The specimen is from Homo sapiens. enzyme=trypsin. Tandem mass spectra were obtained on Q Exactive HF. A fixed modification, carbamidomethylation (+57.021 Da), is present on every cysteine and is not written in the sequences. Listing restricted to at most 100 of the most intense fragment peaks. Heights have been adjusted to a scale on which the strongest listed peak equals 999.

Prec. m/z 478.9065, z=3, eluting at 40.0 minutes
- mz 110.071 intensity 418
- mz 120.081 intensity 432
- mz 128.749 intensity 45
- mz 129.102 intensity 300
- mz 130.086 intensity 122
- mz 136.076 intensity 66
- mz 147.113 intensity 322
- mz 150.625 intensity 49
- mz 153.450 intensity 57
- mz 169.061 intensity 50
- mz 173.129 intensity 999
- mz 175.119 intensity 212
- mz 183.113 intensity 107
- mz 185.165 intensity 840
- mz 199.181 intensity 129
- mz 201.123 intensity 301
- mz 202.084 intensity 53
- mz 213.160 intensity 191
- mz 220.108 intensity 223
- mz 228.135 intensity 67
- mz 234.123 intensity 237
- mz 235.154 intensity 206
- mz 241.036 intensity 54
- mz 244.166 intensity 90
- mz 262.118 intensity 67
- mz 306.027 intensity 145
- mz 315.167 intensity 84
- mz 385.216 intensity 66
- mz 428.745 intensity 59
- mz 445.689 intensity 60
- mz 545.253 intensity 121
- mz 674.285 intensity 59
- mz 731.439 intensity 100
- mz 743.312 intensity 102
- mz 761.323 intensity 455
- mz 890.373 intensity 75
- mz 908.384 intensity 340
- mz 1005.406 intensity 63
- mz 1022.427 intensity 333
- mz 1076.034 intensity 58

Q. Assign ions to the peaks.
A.
ion	m/z
LS-CO internal	173.129
a2	185.165
y6	761.323
imm F	120.081
imm H	110.071
y7	908.384
y8	1022.427
y1	147.113
LS internal	201.123
y1-H2O	129.102
NF-CO internal	234.123
b2	213.160
y1-NH3	130.086
y4	545.253
LS-H2O internal	183.113
y6-H2O	743.312
SLN internal	315.167
y7-H2O	890.373
LN internal	228.135
NF internal	262.118
y3	385.216
y8-NH3	1005.406
y7-H2O 2+	445.689
y5	674.285

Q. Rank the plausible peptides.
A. VLSLNFSECHTK, probability 99%

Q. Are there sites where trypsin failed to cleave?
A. Zero missed sites.

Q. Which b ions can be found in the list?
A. b2.

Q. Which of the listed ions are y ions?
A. y1, y3, y4, y5, y6, y7 and y8.